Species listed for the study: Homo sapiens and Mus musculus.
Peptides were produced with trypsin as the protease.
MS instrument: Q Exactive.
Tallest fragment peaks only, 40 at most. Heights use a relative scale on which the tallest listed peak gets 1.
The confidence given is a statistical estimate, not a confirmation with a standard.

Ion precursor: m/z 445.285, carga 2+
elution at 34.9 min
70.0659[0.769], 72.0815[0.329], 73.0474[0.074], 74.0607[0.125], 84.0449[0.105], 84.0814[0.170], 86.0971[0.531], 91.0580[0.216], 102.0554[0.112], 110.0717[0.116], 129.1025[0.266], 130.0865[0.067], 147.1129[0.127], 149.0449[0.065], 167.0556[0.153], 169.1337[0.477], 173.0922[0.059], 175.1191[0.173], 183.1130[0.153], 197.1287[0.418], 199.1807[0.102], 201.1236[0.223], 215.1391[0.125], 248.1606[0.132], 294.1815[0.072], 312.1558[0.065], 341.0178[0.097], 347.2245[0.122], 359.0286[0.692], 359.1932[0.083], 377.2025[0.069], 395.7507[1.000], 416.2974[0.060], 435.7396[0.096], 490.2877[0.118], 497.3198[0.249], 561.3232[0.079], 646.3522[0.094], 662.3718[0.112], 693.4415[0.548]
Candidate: VPPVPKPR
Conf.: firm, 99%
PTMs: none; Theoretical neutral mass: 888.5545 Da; Share of listed intensity explained: 50%; Taxon: Homo sapiens; Order not fixed by the main ion series: P5-P7
What each peak is:
  70.0659 Imm-P
  72.0815 Imm-V
  84.0814 Imm-K-NH3
  169.1337 a2+
  175.1191 y1+
  197.1287 b2+
  294.1815 b3+
  347.2245 y6++
  395.7507 y7++
  497.3198 y4+
  693.4415 y6+
Likely interfering peptide: EVTAIETK (2+, m/z 445.75): y1+ 147.1129, y2+ 248.1606, y3+ 377.2025, y4+ 490.2877, y5+ 561.3232, y6+ 662.3718